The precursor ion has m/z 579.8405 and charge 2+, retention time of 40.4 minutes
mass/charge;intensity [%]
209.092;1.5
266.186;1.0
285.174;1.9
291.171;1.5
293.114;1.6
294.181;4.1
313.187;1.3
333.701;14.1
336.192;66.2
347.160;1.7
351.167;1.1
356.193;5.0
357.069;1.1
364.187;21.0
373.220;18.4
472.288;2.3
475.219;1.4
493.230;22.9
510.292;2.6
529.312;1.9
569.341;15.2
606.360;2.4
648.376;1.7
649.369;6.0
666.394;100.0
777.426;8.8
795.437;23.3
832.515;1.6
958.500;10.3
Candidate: TPQLAKTISK[Lactyl] [35%]
Fragment matches: 832.515 is y7; 529.312 is y9++

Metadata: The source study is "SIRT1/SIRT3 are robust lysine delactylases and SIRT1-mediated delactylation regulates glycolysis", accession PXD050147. Organism of origin: Homo sapiens. Recorded for this sample: strain: HepG2; material: cells; health: hepatoblastoma; genotype: SIRT1 knockout; extract: lysine lactylation peptide enrichment (pan anti-Kla). The sample was digested using trypsin. MS instrument: Q Exactive HF | fragmentation: HCD.